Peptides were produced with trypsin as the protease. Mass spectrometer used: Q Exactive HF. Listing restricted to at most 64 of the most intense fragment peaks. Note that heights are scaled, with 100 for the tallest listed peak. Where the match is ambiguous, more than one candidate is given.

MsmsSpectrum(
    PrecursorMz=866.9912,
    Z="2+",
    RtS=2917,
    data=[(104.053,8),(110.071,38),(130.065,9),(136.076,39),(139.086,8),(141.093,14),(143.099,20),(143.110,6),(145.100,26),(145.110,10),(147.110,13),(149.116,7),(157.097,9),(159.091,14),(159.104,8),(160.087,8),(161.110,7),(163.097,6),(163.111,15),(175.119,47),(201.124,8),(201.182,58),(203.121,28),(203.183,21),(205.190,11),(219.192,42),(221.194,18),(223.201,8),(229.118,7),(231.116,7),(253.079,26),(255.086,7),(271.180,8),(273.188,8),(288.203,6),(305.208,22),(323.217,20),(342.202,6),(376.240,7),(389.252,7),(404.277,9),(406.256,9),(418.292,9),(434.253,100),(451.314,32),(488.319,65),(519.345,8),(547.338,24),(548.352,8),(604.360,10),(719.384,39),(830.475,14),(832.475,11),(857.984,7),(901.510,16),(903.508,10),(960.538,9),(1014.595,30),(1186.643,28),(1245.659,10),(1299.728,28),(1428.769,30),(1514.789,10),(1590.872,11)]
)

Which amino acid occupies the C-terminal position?
Arginine, written R.

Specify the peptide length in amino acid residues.
The peptide has 14 residues.

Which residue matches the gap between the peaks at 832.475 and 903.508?
The spacing of 71.033 matches alanine (A), whose residue mass is 71.037.

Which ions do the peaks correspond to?
157.097 GV internal, 175.119 y1, 201.124 VT internal, 229.118 DI internal, 271.180 y2-NH3, 288.203 y2, 389.252 y3, 406.256 a1, 434.253 b1, 488.319 y4, 519.345 a2, 547.338 b2, 604.360 b3, 719.384 b4, 830.475 y8, 832.475 b5, 857.984 precursor-H2O++, 901.510 y9, 903.508 b6, 960.538 b7, 1014.595 y10, 1186.643 y12, 1245.659 b10, 1299.728 y13

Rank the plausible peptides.
[iTRAQ8plex]-EIGDIAGVADVTIR, probability 0.99

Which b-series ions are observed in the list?
b1, b2, b3, b4, b5, b6, b7 and b10.